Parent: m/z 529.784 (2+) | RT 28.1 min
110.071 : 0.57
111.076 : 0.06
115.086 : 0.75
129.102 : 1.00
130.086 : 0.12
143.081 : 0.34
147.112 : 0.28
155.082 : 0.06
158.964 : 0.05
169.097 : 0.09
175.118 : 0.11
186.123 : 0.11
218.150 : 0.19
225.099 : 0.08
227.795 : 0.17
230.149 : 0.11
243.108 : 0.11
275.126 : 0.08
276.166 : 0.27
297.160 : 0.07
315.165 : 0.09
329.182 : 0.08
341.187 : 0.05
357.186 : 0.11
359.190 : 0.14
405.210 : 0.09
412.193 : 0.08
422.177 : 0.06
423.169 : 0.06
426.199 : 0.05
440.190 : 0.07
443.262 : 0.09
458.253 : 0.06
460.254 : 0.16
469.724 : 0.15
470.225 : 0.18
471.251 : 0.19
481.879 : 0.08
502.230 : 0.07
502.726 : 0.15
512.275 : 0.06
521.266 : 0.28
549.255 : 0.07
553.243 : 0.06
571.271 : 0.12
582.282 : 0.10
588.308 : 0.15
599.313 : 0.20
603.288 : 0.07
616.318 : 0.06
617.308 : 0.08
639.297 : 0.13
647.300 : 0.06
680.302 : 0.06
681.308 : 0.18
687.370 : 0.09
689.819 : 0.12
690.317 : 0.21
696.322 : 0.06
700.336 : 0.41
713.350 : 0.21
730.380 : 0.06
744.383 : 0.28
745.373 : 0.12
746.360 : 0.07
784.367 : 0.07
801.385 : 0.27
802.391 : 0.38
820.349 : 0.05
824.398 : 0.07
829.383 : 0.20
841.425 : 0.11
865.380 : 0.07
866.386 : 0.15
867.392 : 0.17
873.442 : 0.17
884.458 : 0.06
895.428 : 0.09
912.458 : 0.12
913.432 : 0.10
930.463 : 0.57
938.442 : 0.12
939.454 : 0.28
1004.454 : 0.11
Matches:
#1 KGEGVQNQAK (confidence 0.99)
Formula: C43H75N15O16
Cleavages seen: 9 of 9
Order not fixed by the main ion series: none
Interpreted peaks:
* 129.102 = y1-H2O
* 130.086 = y1-NH3
* 147.112 = y1
* 169.097 = b2-NH3
* 186.123 = b2
* 218.150 = y2
* 297.160 = b3-H2O
* 315.165 = b3
* 329.182 = y3-NH3
* 357.186 = b7++
* 443.262 = a5
* 460.254 = y4
* 471.251 = b5
* 521.266 = prec-NH3++
* 582.282 = b6-NH3
* 588.308 = y5
* 599.313 = b6
* 687.370 = y6
* 696.322 = b7-NH3
* 713.350 = b7
* 824.398 = b8-NH3
* 841.425 = b8
* 873.442 = y8
* 884.458 = a9
* 895.428 = b9-NH3
* 912.458 = b9
* 913.432 = y9-NH3
* 930.463 = y9

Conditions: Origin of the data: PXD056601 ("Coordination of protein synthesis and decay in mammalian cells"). Sample source (organism): Mus musculus. The proteins underwent trypsin digestion. Fragmentation was carried out by HCD, with Orbitrap Exploris 480 as the instrument.